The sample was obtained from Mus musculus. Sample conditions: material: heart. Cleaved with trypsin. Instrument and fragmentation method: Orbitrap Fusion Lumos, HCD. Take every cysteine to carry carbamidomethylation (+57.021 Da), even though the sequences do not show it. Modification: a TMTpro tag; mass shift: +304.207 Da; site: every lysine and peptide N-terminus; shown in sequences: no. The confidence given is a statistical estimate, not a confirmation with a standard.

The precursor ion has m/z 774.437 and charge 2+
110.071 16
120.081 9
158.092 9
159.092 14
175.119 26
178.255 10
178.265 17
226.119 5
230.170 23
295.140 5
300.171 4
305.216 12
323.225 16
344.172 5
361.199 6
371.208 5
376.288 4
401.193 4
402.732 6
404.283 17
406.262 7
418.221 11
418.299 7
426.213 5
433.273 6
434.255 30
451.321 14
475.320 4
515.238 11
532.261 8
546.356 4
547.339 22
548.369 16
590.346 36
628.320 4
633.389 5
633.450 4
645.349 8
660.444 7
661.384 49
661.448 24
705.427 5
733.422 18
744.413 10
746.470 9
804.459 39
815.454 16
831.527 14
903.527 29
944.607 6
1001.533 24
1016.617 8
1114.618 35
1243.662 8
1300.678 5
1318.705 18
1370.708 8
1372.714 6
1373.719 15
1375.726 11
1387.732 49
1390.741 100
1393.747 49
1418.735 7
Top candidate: ELWAVLNGWR (very strong, 99%)
Modified residues: only the fixed ones; Molecular formula: C67[13C]7H111N17[15N]2O17; Theoretical neutral mass: 1546.8581 Da; Backbone bonds with an ion: 9 of 9; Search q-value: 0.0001; Residues the ladder does not order: none
Fragment ions:
110.071 16 unassigned
120.081 9 unassigned
158.092 9 y1-17
159.092 14 imm(W)
175.119 26 y1
178.255 10 unassigned
178.265 17 unassigned
226.119 5 unassigned
230.170 23 unassigned
295.140 5 unassigned
300.171 4 unassigned
305.216 12 tag ion
323.225 16 unassigned
344.172 5 y2-17
361.199 6 y2
371.208 5 internal-LWA
376.288 4 unassigned
401.193 4 y3-17
402.732 6 unassigned
404.283 17 unassigned
406.262 7 a1
418.221 11 y3
418.299 7 unassigned
426.213 5 unassigned
433.273 6 unassigned
434.255 30 b1
451.321 14 unassigned
475.320 4 unassigned
515.238 11 y4-17
532.261 8 y4
546.356 4 unassigned
547.339 22 b2
548.369 16 unassigned
590.346 36 unassigned
628.320 4 y5-17
633.389 5 unassigned
633.450 4 unassigned
645.349 8 y5
660.444 7 unassigned
661.384 49 unassigned
661.448 24 unassigned
705.427 5 a3
733.422 18 b3
744.413 10 y6
746.470 9 unassigned
804.459 39 b4
815.454 16 y7
831.527 14 unassigned
903.527 29 b5
944.607 6 unassigned
1001.533 24 y8
1016.617 8 b6
1114.618 35 y9
1243.662 8 unassigned
1300.678 5 unassigned
1318.705 18 unassigned
1370.708 8 unassigned
1372.714 6 unassigned
1373.719 15 unassigned
1375.726 11 unassigned
1387.732 49 unassigned
1390.741 100 unassigned
1393.747 49 unassigned
1418.735 7 unassigned